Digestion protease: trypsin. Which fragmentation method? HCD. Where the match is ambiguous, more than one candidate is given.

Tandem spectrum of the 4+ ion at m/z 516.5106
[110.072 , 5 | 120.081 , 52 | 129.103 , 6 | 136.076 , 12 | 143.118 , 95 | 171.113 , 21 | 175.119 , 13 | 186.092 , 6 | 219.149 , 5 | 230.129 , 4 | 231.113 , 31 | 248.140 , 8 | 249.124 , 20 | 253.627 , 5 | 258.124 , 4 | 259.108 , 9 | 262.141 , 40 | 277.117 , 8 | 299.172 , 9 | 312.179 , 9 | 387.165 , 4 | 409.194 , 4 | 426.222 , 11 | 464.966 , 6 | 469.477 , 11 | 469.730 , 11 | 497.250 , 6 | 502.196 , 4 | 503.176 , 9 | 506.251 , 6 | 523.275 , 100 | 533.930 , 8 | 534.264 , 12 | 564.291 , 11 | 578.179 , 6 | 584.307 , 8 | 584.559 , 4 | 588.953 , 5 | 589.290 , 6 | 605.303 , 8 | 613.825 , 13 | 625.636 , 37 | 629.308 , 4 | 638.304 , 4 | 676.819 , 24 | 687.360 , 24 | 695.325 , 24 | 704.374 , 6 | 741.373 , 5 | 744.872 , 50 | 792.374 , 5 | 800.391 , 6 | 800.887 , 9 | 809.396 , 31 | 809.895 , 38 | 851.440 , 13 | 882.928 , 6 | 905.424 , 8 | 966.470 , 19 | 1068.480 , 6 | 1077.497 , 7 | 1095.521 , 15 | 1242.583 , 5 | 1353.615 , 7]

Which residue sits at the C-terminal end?
That is arginine (R).

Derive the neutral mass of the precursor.
(m/z − 1.00728) × 4 = 2062.013 Da.

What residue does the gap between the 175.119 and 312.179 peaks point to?
The spacing of 137.060 matches histidine (H), whose residue mass is 137.059.

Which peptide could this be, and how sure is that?
GIQFEDFVRYLGDPNHR, probability 0.99

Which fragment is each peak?
175.119,y1 +R
312.179,y2 +H
426.222,y3 +N
523.275,y4 +P
262.141,y4 2+
638.304,y5 +D
695.325,y6 +G
564.291,y9 2+ +RYL
613.825,y10 2+ +V
687.360,y11 2+ +F
744.872,y12 2+ +D
809.396,y13 2+ +E
882.928,y14 2+ +F
588.953,y14 3+
171.113,b2 +GI
299.172,b3 +Q
409.194,y3-NH3
506.251,y4-NH3
253.627,y4-NH3 2+
800.391,y13-H2O 2+
800.887,y13-NH3 2+
143.118,a2
249.124,int. FE-CO
259.108,int. FE-H2O
277.117,int. FE
110.072,Imm-H
120.081,Imm-F
136.076,Imm-Y
589.290,y14 3+ 13C
809.895,y13 2+ 13C

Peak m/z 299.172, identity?
m/z: 299.172 | Ion: b3 | Description: the first 3 residues (GIQ), charge 1+

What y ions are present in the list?
y1, y2, y3, y4, y5, y6, y9, y10, y11, y12, y13 and y14.

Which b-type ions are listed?
b2 and b3.

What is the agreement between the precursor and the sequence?
The computed m/z is 516.5078; the error is therefore +5.4 ppm.